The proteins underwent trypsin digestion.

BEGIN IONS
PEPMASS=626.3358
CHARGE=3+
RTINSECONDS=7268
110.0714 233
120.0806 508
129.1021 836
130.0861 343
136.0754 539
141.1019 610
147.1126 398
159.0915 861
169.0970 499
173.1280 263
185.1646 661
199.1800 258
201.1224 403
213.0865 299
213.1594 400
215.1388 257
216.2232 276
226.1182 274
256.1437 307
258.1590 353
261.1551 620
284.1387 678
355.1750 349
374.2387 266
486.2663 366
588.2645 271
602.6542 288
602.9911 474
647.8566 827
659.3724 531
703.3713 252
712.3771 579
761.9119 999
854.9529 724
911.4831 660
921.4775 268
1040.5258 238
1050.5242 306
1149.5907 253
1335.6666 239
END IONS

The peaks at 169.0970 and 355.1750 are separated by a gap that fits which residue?
The peaks are 186.0780 apart, matching tryptophan (W) with residue mass 186.0793.

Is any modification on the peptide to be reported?
Yes, the peptide carries deamidation on N11.

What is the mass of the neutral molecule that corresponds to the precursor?
A neutral mass of 1875.986 Da follows from (m/z − 1.00728) × 3.

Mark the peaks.
147.1126 y1 +K
261.1551 y2 +N
374.2387 y3 +I
659.3724 y6 +GLD
647.8566 y12(2+)
712.3771 y13(2+) +E
761.9119 y14(2+) +V
854.9529 y15(2+) +W
602.6542 y16(3+) +P
169.0970 b2 +AP
355.1750 b3 +W
129.1021 y1-H2O
130.0861 y1-NH3
703.3713 y13-H2O(2+)
141.1019 a2
213.0865 internal PN(+0.98)
256.1437 internal PW-CO
284.1387 internal PW
159.0915 immonium W
602.9911 y16(3+) M+1

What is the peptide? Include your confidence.
APWVEPLRGPN(+0.98)GLDINK (fairly high)